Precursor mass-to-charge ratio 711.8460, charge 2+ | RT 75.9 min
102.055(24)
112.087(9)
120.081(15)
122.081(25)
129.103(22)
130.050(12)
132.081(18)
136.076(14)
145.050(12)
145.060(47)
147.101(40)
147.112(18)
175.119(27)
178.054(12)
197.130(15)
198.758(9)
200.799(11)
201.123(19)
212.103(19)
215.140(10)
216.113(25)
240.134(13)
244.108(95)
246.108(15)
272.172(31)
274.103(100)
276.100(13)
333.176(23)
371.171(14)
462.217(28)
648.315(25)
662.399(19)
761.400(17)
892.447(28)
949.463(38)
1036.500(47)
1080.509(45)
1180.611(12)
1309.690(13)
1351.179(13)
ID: SGEISGMLSVEGEK - almost certain
Molecular formula: C58H99N15O24S | Explained intensity: 45% | Cleavages seen: 10 of 13 | Observed mass: 1421.677 Da | Order not shown by the fragments: S1-G2, S9-V10, G12-E13
Peak assignments:
| m/z | ion |
|---|---|
| 102.055 | imm E |
| 129.103 | y1-H2O |
| 145.060 | b2 |
| 147.112 | y1 |
| 246.108 | a3 |
| 274.103 | b3 |
| 276.100 | internal-SGM |
| 333.176 | y3 |
| 462.217 | y4 |
| 648.315 | y6 |
| 761.400 | y7 |
| 892.447 | y8 |
| 949.463 | y9 |
| 1036.500 | y10 |

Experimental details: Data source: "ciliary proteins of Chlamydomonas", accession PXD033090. The sample material stems from Chlamydomonas reinhardtii. Recorded for this sample: strain: 21gr (CC-1690, mt+); genotype: wild type; material: cilia. The protease here was trypsin. The spectra come from Q Exactive HF, and fragmentation was by HCD.